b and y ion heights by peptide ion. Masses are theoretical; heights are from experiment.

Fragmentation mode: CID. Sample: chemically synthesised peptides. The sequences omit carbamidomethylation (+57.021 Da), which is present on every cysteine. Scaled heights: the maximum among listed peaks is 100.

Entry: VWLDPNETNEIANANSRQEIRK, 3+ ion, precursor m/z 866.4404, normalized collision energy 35
286.155 = 12 (b2)
399.239 = 4 (b3)
415.254 = 1 (y6++)
514.266 = 8 (b4)
821.935 = 2 (y14++)
829.500 = 1 (y6)
854.404 = 2 (b7)
936.980 = 1 (y16++)
994.001 = 2 (y17++)
1042.528 = 90 (y18++)
1091.512 = 5 (b19++)
1100.041 = 65 (y19++)
1148.054 = 3 (b20++)
1156.583 = 100 (y20++)

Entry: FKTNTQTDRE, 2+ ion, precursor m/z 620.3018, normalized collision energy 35
276.171 = 26 (b2)
304.162 = 16 (y2)
377.218 = 6 (b3)
419.188 = 5 (y3)
491.261 = 4 (b4)
520.236 = 16 (y4)
546.775 = 44 (b9++)
592.309 = 3 (b5)
648.295 = 10 (y5)
720.367 = 3 (b6)
749.342 = 15 (y6)
821.415 = 2 (b7)
863.385 = 25 (y7)
936.442 = 15 (b8)
964.433 = 100 (y8)

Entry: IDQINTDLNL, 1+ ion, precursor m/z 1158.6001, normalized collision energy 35
357.177 = 3 (b3)
470.261 = 5 (b4)
474.256 = 8 (y4)
575.304 = 2 (y5)
584.304 = 11 (b5)
685.352 = 15 (b6)
689.346 = 22 (y6)
800.378 = 46 (b7)
802.430 = 11 (y7)
913.463 = 100 (b8)
930.489 = 13 (y8)
1027.505 = 97 (b9)
1045.516 = 3 (y9)

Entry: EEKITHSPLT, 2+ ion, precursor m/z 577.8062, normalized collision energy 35
330.202 = 40 (y3)
417.234 = 50 (y4)
448.764 = 30 (y8++)
500.271 = 100 (b4)
513.285 = 50 (y9++)
518.277 = 90 (b9++)
554.293 = 20 (y5)
655.341 = 30 (y6)
738.378 = 30 (b6)
768.425 = 20 (y7)
825.410 = 50 (b7)
896.520 = 10 (y8)

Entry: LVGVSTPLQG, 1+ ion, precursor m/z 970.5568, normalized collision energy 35
369.250 = 1 (b4)
414.235 = 47 (y4)
515.282 = 7 (y5)
557.329 = 6 (b6)
602.314 = 12 (y6)
654.382 = 2 (b7)
701.383 = 13 (y7)
758.404 = 100 (y8)
767.466 = 16 (b8)
857.473 = 2 (y9)
895.525 = 40 (b9)